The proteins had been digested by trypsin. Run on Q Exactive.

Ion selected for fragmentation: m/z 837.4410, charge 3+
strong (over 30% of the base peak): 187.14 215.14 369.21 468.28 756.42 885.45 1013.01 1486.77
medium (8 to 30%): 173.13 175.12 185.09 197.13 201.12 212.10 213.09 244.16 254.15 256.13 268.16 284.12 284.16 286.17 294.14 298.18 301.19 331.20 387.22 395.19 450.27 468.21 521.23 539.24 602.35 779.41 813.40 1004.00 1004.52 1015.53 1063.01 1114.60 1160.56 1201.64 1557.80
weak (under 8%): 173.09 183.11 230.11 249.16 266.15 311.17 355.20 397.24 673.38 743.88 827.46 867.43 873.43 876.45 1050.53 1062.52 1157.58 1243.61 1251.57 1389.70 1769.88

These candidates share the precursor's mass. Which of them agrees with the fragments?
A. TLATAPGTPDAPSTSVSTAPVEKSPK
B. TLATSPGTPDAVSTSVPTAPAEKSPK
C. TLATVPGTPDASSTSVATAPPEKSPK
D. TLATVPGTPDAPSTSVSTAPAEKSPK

D, that is, TLATVPGTPDAPSTSVSTAPAEKSPK. Ion matches (b and y): 5 for A, 7 for B, 12 for C and 18 for D.

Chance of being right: 99%
Fragment annotation:
- internal AT, 173.09
- internal TV-CO, 173.13
- internal TV-H2O, 183.11
- internal PS, 185.09
- a2, 187.14
- b2-H2O, 197.13
- internal TV, 201.12
- internal PD, 213.09
- b2, 215.14
- y2, 244.16
- internal VPG, 254.15
- internal PGT, 256.13
- b3-H2O, 268.16
- internal PDA, 284.12
- b3, 286.17
- internal TVP, 298.18
- y3, 331.20
- internal TVPG, 355.20
- b4-H2O, 369.21
- b4, 387.22
- internal PGTPD, 468.21
- b5-H2O, 468.28
- internal PGTPDA, 539.24
- y15 2+, 743.88
- y7, 756.42
- y16 2+, 779.41
- y8, 827.46
- y18 2+, 885.45
- y21-H2O 2+, 1004.00
- y21 2+, 1013.01
- y10, 1015.53
- y11, 1114.60
- y12, 1201.64
- y14, 1389.70
- y15, 1486.77
- y16, 1557.80
- y18, 1769.88